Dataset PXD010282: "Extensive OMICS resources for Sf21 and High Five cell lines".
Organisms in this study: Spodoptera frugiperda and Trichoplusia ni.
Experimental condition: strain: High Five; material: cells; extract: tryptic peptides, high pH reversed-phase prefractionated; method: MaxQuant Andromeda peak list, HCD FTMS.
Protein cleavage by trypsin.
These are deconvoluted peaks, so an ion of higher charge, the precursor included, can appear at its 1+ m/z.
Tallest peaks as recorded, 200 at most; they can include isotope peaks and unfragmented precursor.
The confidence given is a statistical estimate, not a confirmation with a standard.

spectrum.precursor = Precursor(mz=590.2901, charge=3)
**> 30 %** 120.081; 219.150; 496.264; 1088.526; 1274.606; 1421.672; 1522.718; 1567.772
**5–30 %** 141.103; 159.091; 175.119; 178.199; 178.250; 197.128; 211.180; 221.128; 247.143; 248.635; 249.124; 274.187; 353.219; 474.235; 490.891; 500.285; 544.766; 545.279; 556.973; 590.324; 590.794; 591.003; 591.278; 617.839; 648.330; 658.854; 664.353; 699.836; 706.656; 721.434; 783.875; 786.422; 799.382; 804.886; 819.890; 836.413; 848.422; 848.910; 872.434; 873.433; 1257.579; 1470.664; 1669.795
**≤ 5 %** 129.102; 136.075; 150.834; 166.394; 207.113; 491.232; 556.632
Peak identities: 175.12 y1, 274.19 y2, 500.29 y4, 1088.53 y9, 544.77 y9²⁺, 1274.61 y10, 1421.67 y11, 1522.72 y12, 1669.80 y13, 247.14 b2, 1257.58 y10-NH3, 219.15 a2, 221.13 int. FT-CO, 249.12 int. FT, 120.08 imm. F, 159.09 imm. W
Assignment: VFTFWSEN(+0.98)EKPEVR
Confidence: fairly high
Modifications: deamidation on N8; Chemical formula: C82H117N19O25; Theoretical neutral mass: 1767.8468 Da; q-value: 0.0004; Source protein: Sequestosome-1-like isoform X1 (LOC113496361, A0A7E5VT66); Residues: 9-22